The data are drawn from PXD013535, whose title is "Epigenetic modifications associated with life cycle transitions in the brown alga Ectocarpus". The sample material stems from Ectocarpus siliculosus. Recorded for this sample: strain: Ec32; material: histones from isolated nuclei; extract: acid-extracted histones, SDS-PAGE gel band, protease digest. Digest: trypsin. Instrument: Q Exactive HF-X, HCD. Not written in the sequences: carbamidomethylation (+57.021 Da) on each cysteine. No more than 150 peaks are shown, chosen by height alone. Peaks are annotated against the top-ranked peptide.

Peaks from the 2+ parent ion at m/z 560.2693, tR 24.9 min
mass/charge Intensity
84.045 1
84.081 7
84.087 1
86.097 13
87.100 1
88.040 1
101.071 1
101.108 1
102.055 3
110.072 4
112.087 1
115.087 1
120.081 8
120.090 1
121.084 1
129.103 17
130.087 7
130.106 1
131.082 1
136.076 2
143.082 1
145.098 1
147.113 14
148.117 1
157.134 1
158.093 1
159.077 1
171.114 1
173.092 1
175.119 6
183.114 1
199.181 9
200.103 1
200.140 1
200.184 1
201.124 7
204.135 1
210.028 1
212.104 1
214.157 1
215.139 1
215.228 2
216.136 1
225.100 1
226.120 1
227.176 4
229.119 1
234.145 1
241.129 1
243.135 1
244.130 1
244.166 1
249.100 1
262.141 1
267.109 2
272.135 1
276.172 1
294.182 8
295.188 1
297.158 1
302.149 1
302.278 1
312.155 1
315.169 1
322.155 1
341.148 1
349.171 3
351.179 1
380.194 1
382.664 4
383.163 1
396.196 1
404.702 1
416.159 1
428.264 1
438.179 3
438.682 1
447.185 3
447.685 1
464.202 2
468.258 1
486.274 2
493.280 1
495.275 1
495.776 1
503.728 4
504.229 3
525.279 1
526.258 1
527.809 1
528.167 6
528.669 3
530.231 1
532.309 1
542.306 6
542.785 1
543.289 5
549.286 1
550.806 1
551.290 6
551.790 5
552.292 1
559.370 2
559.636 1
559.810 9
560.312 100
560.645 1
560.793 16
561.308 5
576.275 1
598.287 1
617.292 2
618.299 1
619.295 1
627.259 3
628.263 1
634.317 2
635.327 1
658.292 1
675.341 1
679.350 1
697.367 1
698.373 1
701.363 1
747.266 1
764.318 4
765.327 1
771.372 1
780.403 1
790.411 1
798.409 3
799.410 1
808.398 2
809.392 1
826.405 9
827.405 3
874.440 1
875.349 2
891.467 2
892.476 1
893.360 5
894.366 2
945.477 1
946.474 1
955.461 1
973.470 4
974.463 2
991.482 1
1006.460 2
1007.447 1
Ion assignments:
147.113 → y1 +K
262.141 → y2 +D
349.171 → y3 +S
464.202 → y4 +D
627.259 → y5 +Y
764.318 → y6 +H
382.664 → y6++
893.360 → y7 +E
447.185 → y7++
1006.460 → y8 +L
503.728 → y8++
227.176 → b2 +IL
493.280 → b4 +EH
771.372 → b6 +YD
129.103 → y1-H2O
130.087 → y1-NH3
244.130 → y2-H2O
875.349 → y7-H2O
438.179 → y7-H2O++
199.181 → a2
380.194 → int LEH
416.159 → int HYD
84.045 → imm. E-H2O
84.081 → imm. K-NH3
86.097 → imm. L/I
88.040 → imm. D
101.108 → imm. K
102.055 → imm. E
110.072 → imm. H
136.076 → imm. Y
87.100 → imm. L/I isotope
130.106 → y1-H2O isotope
148.117 → y1 isotope
200.184 → a2 isotope
383.163 → y6++ isotope
438.682 → y7-H2O++ isotope
447.685 → y7++ isotope
504.229 → y8++ isotope
628.263 → y5 isotope
765.327 → y6 isotope
894.366 → y7 isotope
Peptide matches:
#1 ILEHYDSDK | 99%
Formula: C49H74N12O18
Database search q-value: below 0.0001
Protein: C2 domain-containing protein (Esi_0085_0013, D7G7Q5)
Protein's organism: Ectocarpus siliculosus
Order not shown by the fragments: none